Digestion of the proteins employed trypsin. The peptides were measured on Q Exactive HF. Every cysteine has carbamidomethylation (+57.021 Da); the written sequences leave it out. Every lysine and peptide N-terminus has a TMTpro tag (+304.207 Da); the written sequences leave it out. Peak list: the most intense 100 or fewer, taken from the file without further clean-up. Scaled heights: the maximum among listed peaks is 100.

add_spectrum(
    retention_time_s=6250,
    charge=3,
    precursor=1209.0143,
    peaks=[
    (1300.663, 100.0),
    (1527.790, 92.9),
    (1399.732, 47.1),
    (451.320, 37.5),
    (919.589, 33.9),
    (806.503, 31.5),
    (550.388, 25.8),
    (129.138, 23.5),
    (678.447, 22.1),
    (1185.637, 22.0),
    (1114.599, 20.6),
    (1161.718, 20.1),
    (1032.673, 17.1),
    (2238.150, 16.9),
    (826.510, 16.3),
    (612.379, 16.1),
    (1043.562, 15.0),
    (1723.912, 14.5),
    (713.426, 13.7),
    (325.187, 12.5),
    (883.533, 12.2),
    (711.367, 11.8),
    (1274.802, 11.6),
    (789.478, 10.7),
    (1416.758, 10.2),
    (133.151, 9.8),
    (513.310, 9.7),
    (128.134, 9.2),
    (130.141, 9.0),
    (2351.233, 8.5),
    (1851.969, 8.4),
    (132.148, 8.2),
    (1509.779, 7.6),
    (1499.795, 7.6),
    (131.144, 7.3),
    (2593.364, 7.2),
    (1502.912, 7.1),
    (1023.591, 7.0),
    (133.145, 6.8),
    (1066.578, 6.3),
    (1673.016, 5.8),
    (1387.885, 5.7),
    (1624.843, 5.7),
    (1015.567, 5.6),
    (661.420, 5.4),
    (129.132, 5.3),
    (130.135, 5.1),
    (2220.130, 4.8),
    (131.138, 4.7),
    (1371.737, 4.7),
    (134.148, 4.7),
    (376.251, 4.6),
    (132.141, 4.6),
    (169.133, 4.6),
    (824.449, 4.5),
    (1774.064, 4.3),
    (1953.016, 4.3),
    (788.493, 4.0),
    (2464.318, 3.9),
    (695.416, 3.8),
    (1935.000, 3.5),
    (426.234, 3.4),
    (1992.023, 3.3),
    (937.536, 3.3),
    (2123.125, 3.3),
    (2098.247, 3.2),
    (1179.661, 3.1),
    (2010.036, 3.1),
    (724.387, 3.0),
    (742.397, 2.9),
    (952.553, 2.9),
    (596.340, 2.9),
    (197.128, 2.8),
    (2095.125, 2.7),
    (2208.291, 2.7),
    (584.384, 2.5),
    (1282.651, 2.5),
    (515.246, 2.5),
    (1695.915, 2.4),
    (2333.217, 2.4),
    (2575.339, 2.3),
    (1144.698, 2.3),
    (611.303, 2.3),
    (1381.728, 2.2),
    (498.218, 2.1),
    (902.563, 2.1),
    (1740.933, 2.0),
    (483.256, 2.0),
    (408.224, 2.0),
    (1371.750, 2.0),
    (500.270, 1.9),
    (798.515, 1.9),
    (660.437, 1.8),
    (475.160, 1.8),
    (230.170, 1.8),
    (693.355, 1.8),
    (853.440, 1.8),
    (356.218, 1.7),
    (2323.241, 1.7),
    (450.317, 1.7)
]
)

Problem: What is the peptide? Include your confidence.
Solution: {"AHVTLGCAADVQPVQTGLDLLEILQQVK": "very high"}

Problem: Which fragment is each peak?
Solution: y(1) 451.320, y(2) 550.388, y(3) 678.447, y(4) 806.503, y(5) 919.589, y(6) 1032.673, y(7) 1161.718, y(8) 1274.802, y(9) 1387.885, y(10) 1502.912, y(12) 1673.016, y(13) 1774.064, y(16) 2098.247, y(22)++ 1371.750, b(1) 376.251, b(2) 513.310, b(3) 612.379, b(4) 713.426, b(5) 826.510, b(6) 883.533, b(7) 1043.562, b(8) 1114.599, b(9) 1185.637, b(10) 1300.663, b(11) 1399.732, b(12) 1527.790, b(13) 1624.843, b(14) 1723.912, b(15) 1851.969, b(16) 1953.016, b(17) 2010.036, b(18) 2123.125, b(19) 2238.150, b(20) 2351.233, b(21) 2464.318, b(22) 2593.364, y(3)-H2O 660.437, y(3)-NH3 661.420, y(4)-H2O 788.493, y(4)-NH3 789.478, y(5)-NH3 902.563, y(7)-NH3 1144.698, y(17)-H2O 2208.291, b(4)-H2O 695.416, b(10)-H2O 1282.651, b(11)-H2O 1381.728, b(12)-H2O 1509.779, b(16)-H2O 1935.000, b(17)-H2O 1992.023, b(19)-H2O 2220.130, b(20)-H2O 2333.217, b(22)-H2O 2575.339, a(3) 584.384, a(5) 798.515, a(7) 1015.567, a(11) 1371.737, a(12) 1499.795, a(14) 1695.915, a(18) 2095.125, a(20) 2323.241, int(PV-CO) 169.133, int(PV) 197.128, int(VQP) 325.187, int(LLE) 356.218, int(PVQT) 426.234, int(PVQTG) 483.256, int(PVQTGL) 596.340, tag reporter 128.134, tag reporter 129.132, tag reporter 129.138, tag reporter 130.135, tag reporter 130.141, tag reporter 131.138, tag reporter 131.144, tag reporter 132.141, tag reporter 132.148, tag reporter 133.145, tag reporter 133.151, tag reporter 134.148

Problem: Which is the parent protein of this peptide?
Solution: 2',3'-cyclic-nucleotide 3'-phosphodiesterase (Cnp, P13233), residues 328 to 355.

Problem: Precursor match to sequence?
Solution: The expected m/z is 1209.0141, making the error +0.1 ppm.

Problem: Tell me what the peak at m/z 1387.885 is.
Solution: m/z 1387.885 is identified as y(9), representing the last 9 residues (LLEILQQVK), charge 1+.

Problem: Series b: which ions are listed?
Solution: b1, b2, b3, b4, b5, b6, b7, b8, b9, b10, b11, b12, b13, b14, b15, b16, b17, b18, b19, b20, b21 and b22.